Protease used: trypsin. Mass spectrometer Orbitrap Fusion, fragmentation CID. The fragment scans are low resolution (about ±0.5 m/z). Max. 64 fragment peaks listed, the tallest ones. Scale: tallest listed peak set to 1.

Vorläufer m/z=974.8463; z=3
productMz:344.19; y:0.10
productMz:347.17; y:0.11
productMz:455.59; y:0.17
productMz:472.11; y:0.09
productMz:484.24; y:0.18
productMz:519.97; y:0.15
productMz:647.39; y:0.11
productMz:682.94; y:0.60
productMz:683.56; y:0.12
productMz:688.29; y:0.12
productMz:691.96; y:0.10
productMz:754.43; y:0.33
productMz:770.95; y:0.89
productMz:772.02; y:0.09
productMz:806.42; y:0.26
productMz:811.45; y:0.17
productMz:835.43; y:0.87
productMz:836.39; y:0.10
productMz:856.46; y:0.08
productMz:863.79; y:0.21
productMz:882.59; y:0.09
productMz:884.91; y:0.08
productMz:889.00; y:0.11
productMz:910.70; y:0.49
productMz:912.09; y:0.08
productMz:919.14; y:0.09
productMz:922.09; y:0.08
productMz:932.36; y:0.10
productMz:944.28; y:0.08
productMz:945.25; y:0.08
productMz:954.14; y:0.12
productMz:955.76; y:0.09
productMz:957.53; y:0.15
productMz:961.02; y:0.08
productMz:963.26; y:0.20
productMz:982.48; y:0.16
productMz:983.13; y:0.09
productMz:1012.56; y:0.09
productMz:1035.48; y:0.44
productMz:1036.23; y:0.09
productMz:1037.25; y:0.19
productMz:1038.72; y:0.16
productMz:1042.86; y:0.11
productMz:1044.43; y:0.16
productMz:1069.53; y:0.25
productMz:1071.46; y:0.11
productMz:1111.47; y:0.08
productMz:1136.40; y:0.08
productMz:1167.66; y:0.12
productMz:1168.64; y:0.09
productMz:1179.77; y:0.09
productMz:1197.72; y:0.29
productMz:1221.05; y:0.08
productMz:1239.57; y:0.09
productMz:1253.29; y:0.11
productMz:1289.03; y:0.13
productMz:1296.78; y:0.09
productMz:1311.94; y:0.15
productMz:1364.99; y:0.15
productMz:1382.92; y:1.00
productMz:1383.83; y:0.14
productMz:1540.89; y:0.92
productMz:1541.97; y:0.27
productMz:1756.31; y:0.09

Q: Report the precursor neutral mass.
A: Mass (neutral) 2921.517 Da, computed as (m/z − 1.00728) × 3.

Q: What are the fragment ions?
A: 1382.92 is b13, 1540.89 is y13, 770.95 is y13++, 835.43 is y7, 682.94 is b13-H2O++, 910.70 is b7, 1035.48 is b19-H2O++, 754.43 is b5, 1197.72 is y10, 1541.97 is y13 isotope, 806.42 is y14++, 1069.53 is y9, 863.79 is b16++, 811.45 is b6, 1038.72 is b9, 982.48 is y8, 1311.94 is b12, 1383.83 is b13 isotope, 1289.03 is b23++, 1167.66 is b10, 683.56 is b4, 347.17 is y3, 836.39 is y7 isotope, 691.96 is b13++, 1296.78 is y11, 1239.57 is b22++, 1168.64 is b10 isotope

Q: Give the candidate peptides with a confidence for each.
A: [+229.1629]-LLNLAGVGAEGSAPFVQSFPYEVDGR
Est. probability: 99%
Runners-up: n/a

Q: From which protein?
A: Peptidase M28 domain-containing protein (PAPYR_2383, A0ABQ8US22), residues 254 to 279.

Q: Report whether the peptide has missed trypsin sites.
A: No site was missed.

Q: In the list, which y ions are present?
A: y3, y7, y8, y9, y10, y11, y13 and y14.